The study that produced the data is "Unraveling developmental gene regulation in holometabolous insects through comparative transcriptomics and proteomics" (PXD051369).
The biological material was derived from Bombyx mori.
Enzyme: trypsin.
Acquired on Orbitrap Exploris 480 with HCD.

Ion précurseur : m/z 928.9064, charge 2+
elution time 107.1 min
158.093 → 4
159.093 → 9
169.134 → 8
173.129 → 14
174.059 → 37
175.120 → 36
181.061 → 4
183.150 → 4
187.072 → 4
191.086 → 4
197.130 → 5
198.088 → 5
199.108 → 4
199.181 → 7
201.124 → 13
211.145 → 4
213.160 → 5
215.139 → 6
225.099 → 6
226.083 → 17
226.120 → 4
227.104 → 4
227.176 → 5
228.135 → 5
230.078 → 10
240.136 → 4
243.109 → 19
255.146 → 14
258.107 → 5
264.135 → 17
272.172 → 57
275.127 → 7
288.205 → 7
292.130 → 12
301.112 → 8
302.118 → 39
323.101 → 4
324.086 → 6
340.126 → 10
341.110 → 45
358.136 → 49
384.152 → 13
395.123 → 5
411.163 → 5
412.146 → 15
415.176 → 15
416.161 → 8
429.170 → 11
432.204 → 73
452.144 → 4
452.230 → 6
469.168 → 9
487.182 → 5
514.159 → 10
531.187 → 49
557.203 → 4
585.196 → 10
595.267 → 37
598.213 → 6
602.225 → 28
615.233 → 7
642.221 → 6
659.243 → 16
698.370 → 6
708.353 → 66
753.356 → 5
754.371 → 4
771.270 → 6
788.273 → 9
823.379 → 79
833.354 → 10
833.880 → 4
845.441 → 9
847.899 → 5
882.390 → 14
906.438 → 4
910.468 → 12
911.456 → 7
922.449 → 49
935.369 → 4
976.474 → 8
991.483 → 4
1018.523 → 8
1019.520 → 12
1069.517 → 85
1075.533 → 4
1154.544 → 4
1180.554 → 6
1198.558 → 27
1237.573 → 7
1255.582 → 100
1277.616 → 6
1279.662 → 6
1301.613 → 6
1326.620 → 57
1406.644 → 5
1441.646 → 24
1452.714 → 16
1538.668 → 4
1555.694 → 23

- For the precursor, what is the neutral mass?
  The calculation (m/z − 1.00728) × 2 returns 1855.798 Da.

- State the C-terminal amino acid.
  R, arginine.

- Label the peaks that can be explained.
  1255.582 is y10, 1069.517 is y8, 823.379 is y6, 432.204 is y3, 708.353 is y5, 272.172 is y2, 1326.620 is y11, 358.136 is int QND, 531.187 is b4, 922.449 is y7, 302.118 is b2, 595.267 is y4, 174.059 is b1, 175.120 is y1, 602.225 is b5, 1198.558 is y9, 1441.646 is y12, 1555.694 is y13, 243.109 is int QN, 659.243 is b6, 415.176 is y3-17, 255.146 is y2-17, 230.078 is int ND, 514.159 is b4-17, 585.196 is b5-17, 416.161 is b3, 1237.573 is y10-18, 642.221 is b6-17, 1180.554 is y9-18, 771.270 is b7-17, 258.107 is int AGE, 158.093 is y1-17, 1538.668 is y13-17, 187.072 is int DA

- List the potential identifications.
  1. [+42.0106]-MQNDAGEFVDLYC[+57.0215]PR (99%)

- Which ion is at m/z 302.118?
  The identity of the m/z 302.118 peak is b2: the first 2 residues (MQ), charge 1+.

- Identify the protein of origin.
  Small ribosomal subunit protein eS21 (RpS21, Q6PUF8), residues 1 to 15.

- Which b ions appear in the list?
  b1, b2, b3, b4, b5 and b6.

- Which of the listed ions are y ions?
  y1, y2, y3, y4, y5, y6, y7, y8, y9, y10, y11, y12 and y13.